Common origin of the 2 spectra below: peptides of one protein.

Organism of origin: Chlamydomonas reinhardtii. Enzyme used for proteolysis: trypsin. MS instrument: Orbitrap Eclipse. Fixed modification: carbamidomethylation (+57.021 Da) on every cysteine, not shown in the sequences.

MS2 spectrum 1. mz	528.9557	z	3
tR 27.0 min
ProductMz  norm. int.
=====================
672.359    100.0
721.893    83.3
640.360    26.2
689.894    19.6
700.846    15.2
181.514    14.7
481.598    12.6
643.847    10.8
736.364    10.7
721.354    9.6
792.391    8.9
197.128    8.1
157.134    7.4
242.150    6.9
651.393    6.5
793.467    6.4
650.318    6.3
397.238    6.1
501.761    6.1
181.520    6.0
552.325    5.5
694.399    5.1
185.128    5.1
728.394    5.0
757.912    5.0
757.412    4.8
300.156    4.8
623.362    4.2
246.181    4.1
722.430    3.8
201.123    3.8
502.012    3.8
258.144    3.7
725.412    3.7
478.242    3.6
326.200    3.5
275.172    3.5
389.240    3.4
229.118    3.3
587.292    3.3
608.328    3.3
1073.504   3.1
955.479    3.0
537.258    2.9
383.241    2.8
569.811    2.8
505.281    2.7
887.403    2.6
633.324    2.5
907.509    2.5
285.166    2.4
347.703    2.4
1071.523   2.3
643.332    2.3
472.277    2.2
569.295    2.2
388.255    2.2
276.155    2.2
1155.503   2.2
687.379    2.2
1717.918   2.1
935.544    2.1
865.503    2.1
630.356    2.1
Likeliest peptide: AAVGARPAVAANM[+15.9949]LEK
How sure: 99%
Annotated peaks: {"242.15": "b(3)", "258.14": "y(2)-H2O", "276.16": "y(2)", "285.17": "internal-GAR", "347.70": "b(8) 2+", "389.24": "y(3)", "397.24": "b(9) 2+", "472.28": "y(4)-CH4SO", "481.60": "y(14) 3+", "505.28": "y(15) 3+", "608.33": "y(11) 2+", "623.36": "b(7)", "640.36": "y(13)-CH4SO 2+", "643.85": "y(12) 2+", "650.32": "y(5)", "672.36": "y(13) 2+", "689.89": "y(14)-CH4SO 2+", "694.40": "b(8)", "721.35": "y(6)", "721.89": "y(14) 2+", "725.41": "y(15)-CH4SO 2+", "728.39": "y(7)-CH4SO", "757.41": "y(15) 2+", "757.91": "y(15) 2+ iso1", "792.39": "y(7)", "793.47": "b(9)", "935.54": "b(11)"}

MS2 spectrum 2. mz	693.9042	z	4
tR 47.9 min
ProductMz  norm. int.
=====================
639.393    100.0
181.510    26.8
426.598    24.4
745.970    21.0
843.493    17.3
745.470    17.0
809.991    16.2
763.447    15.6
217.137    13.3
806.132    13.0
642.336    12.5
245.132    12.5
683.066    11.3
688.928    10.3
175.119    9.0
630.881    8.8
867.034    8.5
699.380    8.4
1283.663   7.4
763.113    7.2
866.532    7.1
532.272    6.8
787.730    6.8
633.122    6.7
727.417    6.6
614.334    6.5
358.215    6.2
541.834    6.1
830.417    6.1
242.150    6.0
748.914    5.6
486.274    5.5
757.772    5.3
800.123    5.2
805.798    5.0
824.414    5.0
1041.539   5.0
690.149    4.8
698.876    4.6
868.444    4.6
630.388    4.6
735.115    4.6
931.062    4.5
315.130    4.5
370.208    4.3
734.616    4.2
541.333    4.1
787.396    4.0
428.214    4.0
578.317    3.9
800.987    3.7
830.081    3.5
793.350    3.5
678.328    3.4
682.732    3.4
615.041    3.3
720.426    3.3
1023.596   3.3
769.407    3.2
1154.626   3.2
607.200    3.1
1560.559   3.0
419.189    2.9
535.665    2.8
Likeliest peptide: MLLQQLGEQLELVPVVTSRPPLRR
How sure: 99%
Annotated peaks: {"175.12": "y(1)", "217.14": "a(2)", "242.15": "internal-LQ", "245.13": "b(2)", "315.13": "internal-GEQ", "358.22": "b(3)", "370.21": "internal-LQQ", "426.60": "y(11) 3+", "428.21": "internal-QLGE", "486.27": "b(4)", "541.33": "y(9) 2+", "614.33": "b(5)", "630.39": "y(11)-H2O 2+", "630.88": "y(11)-NH3 2+", "639.39": "y(11) 2+", "682.73": "y(18) 3+", "688.93": "y(12) 2+", "720.43": "y(19) 3+", "727.42": "b(6)", "745.47": "y(13) 2+", "745.97": "y(13) 2+ iso1", "763.11": "y(20) 3+", "763.45": "y(20) 3+ iso1", "800.99": "y(14)-H2O 2+", "805.80": "y(21) 3+", "806.13": "y(21) 3+ iso1", "809.99": "y(14) 2+", "843.49": "y(22) 3+", "866.53": "y(15) 2+", "867.03": "y(15) 2+ iso1", "1023.60": "y(18) 2+", "1041.54": "b(9)", "1154.63": "b(10)", "1283.66": "b(11)"}

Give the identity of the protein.
adenylate kinase (CHLRE_12g519950v5, A0A2K3D425).